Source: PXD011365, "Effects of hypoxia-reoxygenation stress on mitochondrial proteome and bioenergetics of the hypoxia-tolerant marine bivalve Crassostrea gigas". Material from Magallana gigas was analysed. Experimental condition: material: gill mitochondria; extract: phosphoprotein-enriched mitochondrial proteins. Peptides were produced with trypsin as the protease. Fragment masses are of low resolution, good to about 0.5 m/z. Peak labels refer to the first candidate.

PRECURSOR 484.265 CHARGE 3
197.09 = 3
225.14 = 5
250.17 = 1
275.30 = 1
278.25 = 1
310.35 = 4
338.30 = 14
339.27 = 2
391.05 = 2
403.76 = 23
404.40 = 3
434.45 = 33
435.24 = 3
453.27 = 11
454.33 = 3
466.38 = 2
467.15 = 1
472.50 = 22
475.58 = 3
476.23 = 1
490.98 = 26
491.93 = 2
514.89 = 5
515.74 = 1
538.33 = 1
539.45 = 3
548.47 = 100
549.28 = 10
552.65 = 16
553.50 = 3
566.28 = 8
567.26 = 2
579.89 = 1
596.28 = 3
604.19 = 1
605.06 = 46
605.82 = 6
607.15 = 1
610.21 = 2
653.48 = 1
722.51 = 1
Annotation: b2-H2O 225.14, b3-H2O 338.30, y10(3+) 403.76, y3 404.40, y7(2+) 434.45, b4-H2O 453.27, b4-H2O isotope 454.33, y8(2+) 490.98, y9-H2O(2+) 539.45, y9(2+) 548.47, b5-H2O 566.28, b5-H2O isotope 567.26, y10(2+) 605.06
Likeliest peptide: ELLDLSQFTEKK - near certain
PTMs: none
Formula: C65H107N15O22
Calculated monoisotopic mass: 1449.7715 Da
Share of listed intensity explained: 73%
Precursor neutral mass: 1449.773 Da
Order not shown by the fragments: E1-L2, S6-T9, E10-K12